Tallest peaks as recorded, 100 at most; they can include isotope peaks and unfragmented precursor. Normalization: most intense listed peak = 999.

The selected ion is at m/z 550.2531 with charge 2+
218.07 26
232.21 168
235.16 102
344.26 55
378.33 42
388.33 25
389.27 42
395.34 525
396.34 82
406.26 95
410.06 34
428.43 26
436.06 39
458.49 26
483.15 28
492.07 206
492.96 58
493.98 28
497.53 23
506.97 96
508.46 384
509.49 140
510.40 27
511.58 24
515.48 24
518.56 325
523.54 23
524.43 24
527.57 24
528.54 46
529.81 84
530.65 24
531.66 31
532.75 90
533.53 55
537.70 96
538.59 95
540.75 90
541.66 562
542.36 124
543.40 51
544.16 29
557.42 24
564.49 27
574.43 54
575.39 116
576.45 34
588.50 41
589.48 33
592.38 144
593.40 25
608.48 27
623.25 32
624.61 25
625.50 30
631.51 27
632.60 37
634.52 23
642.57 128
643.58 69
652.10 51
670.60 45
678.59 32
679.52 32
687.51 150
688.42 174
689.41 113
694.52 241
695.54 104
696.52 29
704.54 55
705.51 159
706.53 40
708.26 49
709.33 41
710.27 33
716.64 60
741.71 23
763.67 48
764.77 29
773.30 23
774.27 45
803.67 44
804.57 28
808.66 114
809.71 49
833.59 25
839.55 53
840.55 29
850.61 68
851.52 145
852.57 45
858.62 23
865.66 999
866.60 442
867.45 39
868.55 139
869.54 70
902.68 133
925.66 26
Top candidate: SM(ox)GNWLYGR - confident, 99%
Modifications: oxidation on M2; Precursor error: -0.0 ppm; Matched intensity: 60%; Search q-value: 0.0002; Protein: Peptidase M16C associated domain-containing protein (SELMODRAFT_152047, D8S2U3); Position in protein: 390-398; Protein's organism: Selaginella moellendorffii
Identified fragments: 232.21 -> y(2) | 235.16 -> b(2) | 388.33 -> b(4)-H2O | 389.27 -> b(4)-NH3 | 395.34 -> y(3) | 396.34 -> y(3) M+1 | 406.26 -> b(4) | 506.97 -> y(8) 2+ | 508.46 -> y(4) | 509.49 -> y(4) M+1 | 541.66 -> parent-H2O 2+ | 574.43 -> b(5)-H2O | 575.39 -> b(5)-NH3 | 576.45 -> b(5)-NH3 M+1 | 592.38 -> b(5) | 593.40 -> b(5) M+1 | 687.51 -> b(6)-H2O | 688.42 -> b(6)-NH3 | 694.52 -> y(5) | 695.54 -> y(5) M+1 | 705.51 -> b(6) | 706.53 -> b(6) M+1 | 808.66 -> y(6) | 809.71 -> y(6) M+1 | 851.52 -> b(7)-NH3 | 852.57 -> b(7)-NH3 M+1 | 865.66 -> y(7) | 866.60 -> y(7) M+1 | 868.55 -> b(7) | 869.54 -> b(7) M+1

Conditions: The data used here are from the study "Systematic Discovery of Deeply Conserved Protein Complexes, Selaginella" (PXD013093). Source species: Selaginella moellendorffii. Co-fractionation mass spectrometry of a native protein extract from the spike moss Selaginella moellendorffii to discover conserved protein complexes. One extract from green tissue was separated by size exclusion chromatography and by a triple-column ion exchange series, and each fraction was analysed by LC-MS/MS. Sample details: run type: fraction series; material: green tissue; extract: native protein extract, size exclusion chromatography; fraction: SEC fraction 23. The protease used was trypsin. Note that the instrument was Orbitrap Fusion Lumos. Expect fragment mass errors of up to 0.5 m/z.